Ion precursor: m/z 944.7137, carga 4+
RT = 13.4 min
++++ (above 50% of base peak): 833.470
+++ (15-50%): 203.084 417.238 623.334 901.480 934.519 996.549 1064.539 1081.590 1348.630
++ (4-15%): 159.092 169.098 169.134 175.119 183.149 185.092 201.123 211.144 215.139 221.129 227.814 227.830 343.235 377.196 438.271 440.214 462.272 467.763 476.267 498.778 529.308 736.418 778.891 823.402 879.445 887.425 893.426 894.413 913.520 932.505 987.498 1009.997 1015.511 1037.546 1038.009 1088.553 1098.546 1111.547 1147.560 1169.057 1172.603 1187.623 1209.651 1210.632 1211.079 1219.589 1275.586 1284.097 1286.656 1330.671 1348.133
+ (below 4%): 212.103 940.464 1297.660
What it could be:
1) KGIYPNLDYPSGPAYHLMGFDTEQFTPIFVMAR, probability 99%
Modified residues: none | Calculated mass: 3774.8215 Da | Error: +1.1 ppm | Intensity explained: 64% | Bonds covered: 17 of 32 | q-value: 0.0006 | Precursor neutral mass: 3774.826 Da | Stretches of unproven order: K1-Y4, P5-D8, P10-H16, L17-G19, M31-A32
Ion assignments:
169.098: b2-NH3
175.119: y1
183.149: int(PI-CO)
185.092: int(PS)
203.084: int(MA)
211.144: int(PI)
212.103: int(PN)
377.196: y3
417.238: y7++
440.214: int(PNLD)
462.272: b4
467.763: y8++
476.267: y4
623.334: y5
736.418: y6
833.470: y7
887.425: b16++
901.480: b8
934.519: y8
940.464: precursor-NH3++++
1038.009: b19++
1064.539: b9
1081.590: y9
1111.547: b20++
1169.057: b21++
1209.651: y10
1211.079: b22-NH3++
1219.589: b22++
1275.586: b23-NH3++
1284.097: b23++
1348.133: b24++
1348.630: b24++ 13C

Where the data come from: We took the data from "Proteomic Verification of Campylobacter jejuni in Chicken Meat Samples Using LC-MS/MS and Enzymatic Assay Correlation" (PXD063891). Proteolytic enzyme: trypsin. Acquisition was done on Orbitrap Exploris 240.